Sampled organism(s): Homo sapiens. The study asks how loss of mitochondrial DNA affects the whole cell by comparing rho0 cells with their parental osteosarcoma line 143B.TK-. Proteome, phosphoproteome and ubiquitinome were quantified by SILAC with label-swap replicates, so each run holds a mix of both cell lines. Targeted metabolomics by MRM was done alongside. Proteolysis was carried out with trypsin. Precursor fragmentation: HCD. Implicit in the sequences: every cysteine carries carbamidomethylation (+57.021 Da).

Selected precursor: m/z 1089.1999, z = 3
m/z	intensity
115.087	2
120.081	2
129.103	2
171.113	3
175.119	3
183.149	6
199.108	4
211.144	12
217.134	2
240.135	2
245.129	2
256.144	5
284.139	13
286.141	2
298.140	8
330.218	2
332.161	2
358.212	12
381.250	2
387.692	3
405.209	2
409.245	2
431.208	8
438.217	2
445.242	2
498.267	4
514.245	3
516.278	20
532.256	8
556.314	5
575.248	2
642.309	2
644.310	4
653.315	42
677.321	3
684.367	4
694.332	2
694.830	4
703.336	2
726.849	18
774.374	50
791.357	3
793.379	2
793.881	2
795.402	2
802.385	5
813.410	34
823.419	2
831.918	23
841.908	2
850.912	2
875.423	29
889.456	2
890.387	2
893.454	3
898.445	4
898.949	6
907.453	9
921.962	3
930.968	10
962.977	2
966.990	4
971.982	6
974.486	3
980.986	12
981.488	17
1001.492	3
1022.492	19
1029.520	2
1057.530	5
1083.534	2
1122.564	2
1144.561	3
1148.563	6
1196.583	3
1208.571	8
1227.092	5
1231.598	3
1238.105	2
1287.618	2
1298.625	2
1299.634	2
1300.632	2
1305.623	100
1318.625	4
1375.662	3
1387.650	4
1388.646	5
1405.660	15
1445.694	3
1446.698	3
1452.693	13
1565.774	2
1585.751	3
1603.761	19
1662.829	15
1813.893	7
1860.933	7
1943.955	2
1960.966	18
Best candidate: KQTSAPAEPFSSSSPTPLFPWFTPGSQTER
Confidence: secure, 99%
Modified residues: none; Precursor error: +1.6 ppm; Neutral mass: 3264.578 Da; Order not shown by the fragments: K1-T3, P6-A7, P9-F10, P15-T16, G25-Q27, T28-E29
Assignments:
m/z 175.12: y1
m/z 405.21: y3
m/z 677.32: y6
m/z 774.37: y7
m/z 387.69: y7++
m/z 875.42: y8
m/z 438.22: y8++
m/z 1022.49: y9
m/z 1208.57: y10
m/z 1305.62: y11
m/z 653.32: y11++
m/z 1452.69: y12
m/z 726.85: y12++
m/z 1565.77: y13
m/z 1662.83: y14
m/z 831.92: y14++
m/z 1860.93: y16
m/z 930.97: y16++
m/z 974.49: y17++
m/z 1227.09: y22++
m/z 1375.66: y25++
m/z 358.21: b3
m/z 445.24: b4
m/z 516.28: b5
m/z 684.37: b7
m/z 813.41: b8
m/z 1057.53: b10
m/z 1144.56: b11
m/z 1231.60: b12
m/z 1318.63: b13
m/z 1405.66: b14
m/z 703.34: b14++
m/z 1603.76: b16
m/z 802.39: b16++
m/z 850.91: b17++
m/z 1813.89: b18
m/z 907.45: b18++
m/z 1960.97: b19
m/z 980.99: b19++
m/z 1029.52: b20++
m/z 1287.62: y11-H2O
m/z 644.31: y11-H2O++
m/z 921.96: y16-H2O++
m/z 1445.69: y27-H2O++
m/z 240.14: b2-NH3
m/z 120.08: b2-H2O++
m/z 498.27: b5-H2O
m/z 795.40: b8-H2O
m/z 1387.65: b14-H2O
m/z 1388.65: b14-NH3
m/z 694.33: b14-H2O++
m/z 1585.75: b16-H2O
m/z 793.38: b16-H2O++
m/z 841.91: b17-H2O++
m/z 898.45: b18-H2O++
m/z 1943.96: b19-NH3
m/z 971.98: b19-H2O++
m/z 1238.11: b23-NH3++
m/z 171.11: int PT-CO
m/z 183.15: int PL-CO
m/z 199.11: int PT
m/z 211.14: int PL
m/z 217.13: int PF-CO
m/z 245.13: int PF
m/z 256.14: int PW-CO
m/z 284.14: int PW
m/z 286.14: int SPT
m/z 298.14: int PAE
m/z 332.16: int PFS
m/z 409.25: int PTPL
m/z 431.21: int FPW
m/z 532.26: int PWFT
m/z 556.31: int PTPLF
m/z 793.88: b16-H2O++ 13C
m/z 898.95: b18-H2O++ 13C
m/z 981.49: b19++ 13C